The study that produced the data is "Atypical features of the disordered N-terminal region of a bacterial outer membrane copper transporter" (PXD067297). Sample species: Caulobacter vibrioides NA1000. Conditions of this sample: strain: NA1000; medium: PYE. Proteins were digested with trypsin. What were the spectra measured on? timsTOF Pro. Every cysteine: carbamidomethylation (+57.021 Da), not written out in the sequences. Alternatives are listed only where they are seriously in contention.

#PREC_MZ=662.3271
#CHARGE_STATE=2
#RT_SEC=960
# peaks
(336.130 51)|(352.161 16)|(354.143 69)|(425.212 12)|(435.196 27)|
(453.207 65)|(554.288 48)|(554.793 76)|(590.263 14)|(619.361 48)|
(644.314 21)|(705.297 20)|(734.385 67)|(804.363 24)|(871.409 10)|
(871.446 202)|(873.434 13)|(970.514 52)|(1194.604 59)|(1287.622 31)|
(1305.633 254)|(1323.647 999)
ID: ESHVHDVMITR (very high)
PTMs: none | Formula: C55H90N18O18S | Share of listed intensity explained: 81% | From protein: Inosine-5'-monophosphate dehydrogenase (guaB, A0A0H3C768) | Protein's organism: Caulobacter vibrioides | Precursor neutral mass: 1322.640 Da | Order not shown by the fragments: M8-R11
Fragment ions:
  336.130 b3-H2O
  352.161 internal VHD
  354.143 b3
  425.212 a4
  435.196 b4-H2O
  453.207 b4
  554.288 y9^2
  590.263 b5
  619.361 y5
  705.297 b6
  734.385 y6
  804.363 b7
  871.446 y7
  970.514 y8
  1194.604 y10
  1323.647 precursor